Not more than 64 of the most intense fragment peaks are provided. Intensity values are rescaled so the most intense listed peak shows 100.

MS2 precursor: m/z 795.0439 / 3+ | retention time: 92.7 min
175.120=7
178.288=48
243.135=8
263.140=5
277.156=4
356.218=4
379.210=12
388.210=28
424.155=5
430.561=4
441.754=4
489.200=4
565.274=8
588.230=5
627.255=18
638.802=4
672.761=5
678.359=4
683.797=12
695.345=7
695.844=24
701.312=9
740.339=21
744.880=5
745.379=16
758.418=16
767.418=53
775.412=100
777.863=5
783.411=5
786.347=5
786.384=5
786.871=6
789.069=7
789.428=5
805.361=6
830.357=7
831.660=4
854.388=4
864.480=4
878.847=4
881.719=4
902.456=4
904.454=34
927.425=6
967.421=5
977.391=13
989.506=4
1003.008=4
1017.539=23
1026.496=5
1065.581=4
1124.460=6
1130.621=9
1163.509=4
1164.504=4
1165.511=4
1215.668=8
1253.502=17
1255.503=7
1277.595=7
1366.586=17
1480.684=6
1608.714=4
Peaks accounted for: 175.120: y1; 379.210: y3; 565.274: y5; 678.359: y6; 775.412: y7; 388.210: y7^2; 904.454: y8; 1017.539: y9; 1130.621: y10; 588.230: b5; 701.312: b6; 830.357: b7; 977.391: b8; 1124.460: b9; 1253.502: b10; 1366.586: b11; 1608.714: b13; 243.135: int. IE; 356.218: int. ELL; 424.155: int. EM(+15.99)F
Best hit: QDQTDIEM(+15.99)FELLEPIADGFR
Conf.: almost certain, 99%
Modifications: oxidation on M8
Precursor mass error: +2.1 ppm
Intensity explained: 45%
Bonds covered: 13 of 19
Protein match: Catalase-peroxidase 1 (katG1, Q7A978)
Protein positions: 561-580
Protein's organism: Escherichia coli
Observed mass: 2382.110 Da

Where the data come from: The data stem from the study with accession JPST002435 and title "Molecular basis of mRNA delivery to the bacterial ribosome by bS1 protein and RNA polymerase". The sample is from Escherichia coli. Proteolytic enzyme: trypsin. Setup: Orbitrap Fusion Lumos, HCD.